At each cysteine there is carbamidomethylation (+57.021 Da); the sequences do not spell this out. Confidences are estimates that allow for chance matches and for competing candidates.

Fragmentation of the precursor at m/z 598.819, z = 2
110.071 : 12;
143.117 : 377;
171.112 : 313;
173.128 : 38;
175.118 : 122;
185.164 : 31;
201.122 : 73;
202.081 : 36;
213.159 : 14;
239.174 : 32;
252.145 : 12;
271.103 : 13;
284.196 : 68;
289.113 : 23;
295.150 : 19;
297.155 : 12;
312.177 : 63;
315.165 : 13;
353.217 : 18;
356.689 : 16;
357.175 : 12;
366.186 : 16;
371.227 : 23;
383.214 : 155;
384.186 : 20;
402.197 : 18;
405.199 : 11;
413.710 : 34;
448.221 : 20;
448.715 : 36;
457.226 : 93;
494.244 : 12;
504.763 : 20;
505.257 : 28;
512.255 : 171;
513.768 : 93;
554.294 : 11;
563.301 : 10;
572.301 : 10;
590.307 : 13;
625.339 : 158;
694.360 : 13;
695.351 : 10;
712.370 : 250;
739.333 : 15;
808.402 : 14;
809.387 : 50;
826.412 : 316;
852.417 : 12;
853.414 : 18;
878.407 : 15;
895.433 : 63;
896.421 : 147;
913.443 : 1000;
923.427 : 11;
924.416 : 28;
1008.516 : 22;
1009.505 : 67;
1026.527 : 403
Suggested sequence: AVISNSLEAHR
Conf.: 0.99
Chemical formula: C50H85N17O17
Calculated monoisotopic mass: 1195.6309 Da
Share of listed intensity explained: 96%
Bonds covered: 10 of 10
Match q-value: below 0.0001
Source protein: DSBA oxidoreductase (Fjoh_2718, A5FGC4)
Location: 92-102
Precursor neutral mass: 1195.623 Da
Fragment matches:
immonium H	110.071
a2	143.117
b2	171.112
internal IS-CO	173.128
y1	175.118
internal VI-CO	185.164
internal IS	201.122
internal SN	202.081
internal VI	213.159
internal SNS-H2O	271.103
b3	284.196
internal SNS	289.113
y2-NH3	295.150
internal ISN-H2O	297.155
y2	312.177
internal ISN	315.165
b4-H2O	353.217
y6++	356.689
y3-NH3	366.186
b4	371.227
y3	383.214
internal ISNS	402.197
y7-NH3++	405.199
y7++	413.710
y8-H2O++	448.221
y8-NH3++	448.715
y8++	457.226
y4-H2O	494.244
y9-H2O++	504.763
y9-NH3++	505.257
y4	512.255
y9++	513.768
b6-H2O	554.294
y10++	563.301
b6	572.301
p-NH3++	590.307
y5	625.339
y6-H2O	694.360
y6-NH3	695.351
y6	712.370
y7-H2O	808.402
y7-NH3	809.387
y7	826.412
y8-H2O	895.433
y8-NH3	896.421
y8	913.443
y9-H2O	1008.516
y9-NH3	1009.505
y9	1026.527

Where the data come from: The sample derives from Flavobacterium johnsoniae UW101. Experimental condition: strain: UW101; material: soluble fraction; extract: SDS-PAGE gel bands, trypsin digest. Peptides were produced with trypsin as the protease. Instrument used: Orbitrap Fusion Lumos.